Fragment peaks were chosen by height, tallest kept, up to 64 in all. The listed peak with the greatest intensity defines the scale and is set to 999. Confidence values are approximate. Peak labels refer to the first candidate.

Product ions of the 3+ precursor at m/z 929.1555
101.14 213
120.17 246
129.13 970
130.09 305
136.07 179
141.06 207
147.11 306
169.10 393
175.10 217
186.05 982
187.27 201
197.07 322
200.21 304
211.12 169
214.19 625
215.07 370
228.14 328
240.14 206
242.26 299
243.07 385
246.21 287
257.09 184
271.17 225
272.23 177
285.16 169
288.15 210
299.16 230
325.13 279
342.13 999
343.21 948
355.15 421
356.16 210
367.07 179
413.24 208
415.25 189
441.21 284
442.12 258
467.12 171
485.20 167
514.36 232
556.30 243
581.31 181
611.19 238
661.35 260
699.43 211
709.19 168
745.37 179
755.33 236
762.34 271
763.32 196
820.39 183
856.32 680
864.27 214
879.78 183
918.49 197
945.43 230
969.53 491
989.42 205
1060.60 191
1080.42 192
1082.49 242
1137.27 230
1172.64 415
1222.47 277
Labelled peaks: 129.13: y1-H2O; 136.07: imm. Y; 147.11: y1; 186.05: b2; 228.14: y2-H2O; 246.21: y2; 343.21: y3; 556.30: y5; 611.19: b6; 755.33: y7; 856.32: y8; 945.43: b9; 969.53: y9; 1082.49: y10; 1172.64: b21(2+)
Peptide matches:
- GQKPAEGYNIQQM(ox)LEILTAQNVPVK (confident, 99%)
Molecular formula: C122H201N33O39S; Calculated monoisotopic mass: 2784.4480 Da; Share of listed intensity explained: 35%; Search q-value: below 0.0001; Order not fixed by the main ion series: G1-Q2, K3-E6, G7-N9, I10-E15, A19-Q20

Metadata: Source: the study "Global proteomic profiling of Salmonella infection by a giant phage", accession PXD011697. Source organism: Salmonella phage SPN3US. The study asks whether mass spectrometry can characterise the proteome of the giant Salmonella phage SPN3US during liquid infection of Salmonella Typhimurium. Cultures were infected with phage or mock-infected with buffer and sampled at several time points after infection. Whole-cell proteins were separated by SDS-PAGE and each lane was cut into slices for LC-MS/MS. The proteins underwent trypsin digestion. These spectra were measured on Orbitrap Fusion Lumos. MS2 resolution: low (0.5 m/z tolerance).